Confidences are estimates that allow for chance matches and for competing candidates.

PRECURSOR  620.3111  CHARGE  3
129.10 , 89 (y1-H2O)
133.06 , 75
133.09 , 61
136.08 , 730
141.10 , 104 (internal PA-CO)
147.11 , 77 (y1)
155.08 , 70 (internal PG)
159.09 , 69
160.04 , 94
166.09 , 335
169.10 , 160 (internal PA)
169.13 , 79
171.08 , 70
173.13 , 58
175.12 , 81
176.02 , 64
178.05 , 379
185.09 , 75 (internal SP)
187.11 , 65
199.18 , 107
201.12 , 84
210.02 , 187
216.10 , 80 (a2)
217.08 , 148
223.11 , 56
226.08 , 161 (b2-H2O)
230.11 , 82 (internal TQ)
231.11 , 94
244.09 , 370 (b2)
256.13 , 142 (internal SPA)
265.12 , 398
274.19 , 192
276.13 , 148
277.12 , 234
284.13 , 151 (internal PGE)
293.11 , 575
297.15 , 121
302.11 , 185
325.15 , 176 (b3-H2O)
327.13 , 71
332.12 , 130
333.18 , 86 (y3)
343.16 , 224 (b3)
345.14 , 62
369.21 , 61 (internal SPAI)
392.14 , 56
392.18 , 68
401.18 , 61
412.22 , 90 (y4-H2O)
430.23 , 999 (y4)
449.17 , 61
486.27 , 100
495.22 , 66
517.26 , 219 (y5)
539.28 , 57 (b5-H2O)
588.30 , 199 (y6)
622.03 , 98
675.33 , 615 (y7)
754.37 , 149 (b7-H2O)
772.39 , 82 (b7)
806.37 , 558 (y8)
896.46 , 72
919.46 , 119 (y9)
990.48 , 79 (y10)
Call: ENVLTQSPAIMSASPGEK
Match probability: 0.98
Next best: none close
PTMs: none
Elemental formula: C78H131N21O29S
Monoisotopic mass: 1857.9142 Da
Precursor mass error: -1.5 ppm
Explained intensity: 49%
Bond coverage: 12 of 17
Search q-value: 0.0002
Neutral mass: 1857.911 Da

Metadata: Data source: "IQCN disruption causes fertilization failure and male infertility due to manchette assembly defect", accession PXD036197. The sample was sourced from Mus musculus. Conditions of this sample: strain: C57BL/6J; material: testis; time: 8 weeks of age; extract: calmodulin immunoprecipitation eluate. Digested with trypsin. These spectra were measured on Q Exactive HF. Peaks come from MaxQuant's processed lists, in which most multiply charged fragments are given as 1+.